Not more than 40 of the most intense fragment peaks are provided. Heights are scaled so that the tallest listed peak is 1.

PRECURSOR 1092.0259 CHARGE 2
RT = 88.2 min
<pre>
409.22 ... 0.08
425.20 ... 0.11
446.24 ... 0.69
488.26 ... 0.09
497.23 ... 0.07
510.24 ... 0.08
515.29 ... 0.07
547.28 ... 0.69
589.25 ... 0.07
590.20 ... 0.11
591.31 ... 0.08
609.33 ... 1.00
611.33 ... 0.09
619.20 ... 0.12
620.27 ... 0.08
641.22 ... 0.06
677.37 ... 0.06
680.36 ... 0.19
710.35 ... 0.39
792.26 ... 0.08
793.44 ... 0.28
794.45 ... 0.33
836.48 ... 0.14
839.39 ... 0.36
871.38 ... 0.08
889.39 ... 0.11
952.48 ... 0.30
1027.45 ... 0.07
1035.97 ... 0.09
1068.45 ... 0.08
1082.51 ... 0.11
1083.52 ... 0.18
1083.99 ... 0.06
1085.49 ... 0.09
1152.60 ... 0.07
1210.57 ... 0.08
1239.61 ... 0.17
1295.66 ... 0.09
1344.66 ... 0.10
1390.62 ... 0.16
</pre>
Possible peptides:
- TPPEAIALC[+47.9847]SSLLEYTPSSR (confidence 0.90)
Modifications: trioxidation on C9; Monoisotopic mass: 2182.0464 Da; Precursor mass error: -4.2 ppm; Bonds covered: 11 of 19; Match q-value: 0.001; Precursor neutral mass: 2182.037 Da
Assigned peaks: 425.20 is b4; 446.24 is y4; 547.28 is y5; 591.31 is b6-18; 609.33 is b6; 680.36 is b7; 710.35 is y6; 793.44 is b8; 839.39 is y7; 952.48 is y8; 1083.52 is p-17^2; 1152.60 is y10; 1239.61 is y11; 1344.66 is b13; 1390.62 is y12

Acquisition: Sample organism: Homo sapiens. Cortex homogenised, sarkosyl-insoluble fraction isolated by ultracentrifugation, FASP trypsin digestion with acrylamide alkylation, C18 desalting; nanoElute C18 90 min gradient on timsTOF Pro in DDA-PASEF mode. Recorded for this sample: material: cerebral cortex; clinical group: chronic traumatic encephalopathy; extract: sarkosyl-insoluble fraction. Cleaved with trypsin. For these measurements the instrument was timsTOF Pro.